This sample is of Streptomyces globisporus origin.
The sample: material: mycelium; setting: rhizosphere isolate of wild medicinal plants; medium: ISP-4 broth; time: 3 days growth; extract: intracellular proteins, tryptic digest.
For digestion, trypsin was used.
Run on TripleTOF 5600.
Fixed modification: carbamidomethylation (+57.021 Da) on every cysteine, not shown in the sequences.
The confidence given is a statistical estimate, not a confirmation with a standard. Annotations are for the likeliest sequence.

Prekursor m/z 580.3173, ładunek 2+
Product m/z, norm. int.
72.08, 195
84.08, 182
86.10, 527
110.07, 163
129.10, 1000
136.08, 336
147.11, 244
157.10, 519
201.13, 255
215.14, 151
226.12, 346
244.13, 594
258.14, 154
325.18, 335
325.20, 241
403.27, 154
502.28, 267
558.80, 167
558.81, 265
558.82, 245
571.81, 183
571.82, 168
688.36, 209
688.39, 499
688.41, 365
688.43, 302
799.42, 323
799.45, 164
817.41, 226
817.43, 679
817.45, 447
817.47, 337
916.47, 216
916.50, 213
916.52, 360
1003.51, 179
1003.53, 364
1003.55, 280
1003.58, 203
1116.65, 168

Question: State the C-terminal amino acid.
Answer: Lysine, written K.

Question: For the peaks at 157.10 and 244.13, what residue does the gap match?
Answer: The spacing of 87.03 matches serine (S), whose residue mass is 87.03.

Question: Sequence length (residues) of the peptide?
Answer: 10 residues in total.

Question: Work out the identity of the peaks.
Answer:
  129.10 a1
  244.13 b2
  86.10 immonium L/I
  157.10 b1
  817.45 y7
  688.41 y6
  226.12 b2-H2O
  325.18 b3-H2O
  799.42 y7-H2O
  1003.55 y9
  502.28 y9²⁺
  147.11 y1
  916.50 y8
  571.81 prec-NH3²⁺
  403.27 y3
  258.14 y2-NH3

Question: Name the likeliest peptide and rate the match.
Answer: (carb)-LSVEGIDKQK
Reliability: 0.85